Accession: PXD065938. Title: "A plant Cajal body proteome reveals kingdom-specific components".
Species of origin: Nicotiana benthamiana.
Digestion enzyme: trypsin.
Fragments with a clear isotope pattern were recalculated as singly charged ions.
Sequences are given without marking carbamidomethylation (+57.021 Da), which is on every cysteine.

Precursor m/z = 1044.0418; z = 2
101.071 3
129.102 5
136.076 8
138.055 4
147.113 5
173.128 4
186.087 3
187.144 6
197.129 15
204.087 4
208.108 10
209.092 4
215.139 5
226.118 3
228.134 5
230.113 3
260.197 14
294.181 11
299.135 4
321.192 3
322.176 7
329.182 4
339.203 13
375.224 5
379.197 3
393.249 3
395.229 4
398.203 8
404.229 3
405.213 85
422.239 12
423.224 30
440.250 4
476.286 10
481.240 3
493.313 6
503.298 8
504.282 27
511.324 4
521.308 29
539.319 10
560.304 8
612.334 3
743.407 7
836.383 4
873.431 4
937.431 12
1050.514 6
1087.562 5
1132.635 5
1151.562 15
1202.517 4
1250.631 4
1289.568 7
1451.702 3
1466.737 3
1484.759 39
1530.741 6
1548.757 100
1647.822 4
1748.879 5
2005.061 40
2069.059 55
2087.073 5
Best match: QPITVPSNVTLTM(+15.99)EGQDLK
ID confidence: confident, 99%
Mods: oxidation on M13
Formula: C89H151N23O32S
Theoretical neutral mass: 2086.0616 Da
Cleavages seen: 14 of 18
Residues the ladder does not order: Q1-P2, S7-N8, M13-E14, G15-Q16
What each peak is: 101.07 = a1, 129.10 = y1-18, 147.11 = y1, 186.09 = GQ internal, 187.14 = IT-28 internal, 197.13 = VP internal, 208.11 = b2-18, 209.09 = b2-17, 215.14 = IT internal, 226.12 = b2, 260.20 = y2, 299.14 = PSN internal, 321.19 = b3-18, 322.18 = b3-17, 339.20 = b3, 375.22 = y3, 398.20 = VPSN internal, 422.24 = b4-18, 423.22 = b4-17, 440.25 = b4, 511.32 = a5, 521.31 = b5-18, 539.32 = b5, 560.30 = y5, 612.33 = PSNVTL internal, 836.38 = y7, 873.43 = y8-64, 937.43 = y8, 1050.51 = y9, 1087.56 = y10-64, 1132.64 = b11-18, 1151.56 = y10, 1250.63 = y11, 1451.70 = y13, 1484.76 = y14-64, 1530.74 = y14-18, 1548.76 = y14, 1647.82 = y15, 1748.88 = y16, 2087.07 = prec